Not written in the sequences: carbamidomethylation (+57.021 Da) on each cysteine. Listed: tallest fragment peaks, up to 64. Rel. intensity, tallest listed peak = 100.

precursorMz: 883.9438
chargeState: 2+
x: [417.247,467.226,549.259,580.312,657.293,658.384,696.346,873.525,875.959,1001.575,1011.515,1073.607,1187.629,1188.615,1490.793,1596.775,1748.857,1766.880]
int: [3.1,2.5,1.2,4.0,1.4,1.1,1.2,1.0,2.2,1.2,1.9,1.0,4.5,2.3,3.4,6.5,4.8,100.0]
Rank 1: GIHDSFVTK[+86.0368]FAEAMK
Reliability: long shot, 30%
Other possibilities: GIHDSFVTKFAEAMK[+86.0368] (long shot, 5%)
Measured neutral mass: 1765.873 Da
Interpreted peaks (first sequence):
y6 696.346
y8 1011.515
y13 1596.775
b6 657.293
p 1766.880

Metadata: Material from Mus musculus was analysed. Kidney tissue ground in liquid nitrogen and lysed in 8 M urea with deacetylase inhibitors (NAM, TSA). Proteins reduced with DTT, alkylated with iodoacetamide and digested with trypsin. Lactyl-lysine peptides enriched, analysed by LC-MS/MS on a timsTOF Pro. Sample details: material: kidney. For digestion, trypsin was used. Recorded on timsTOF Pro. Peaks come from MaxQuant's processed lists, in which most multiply charged fragments are given as 1+.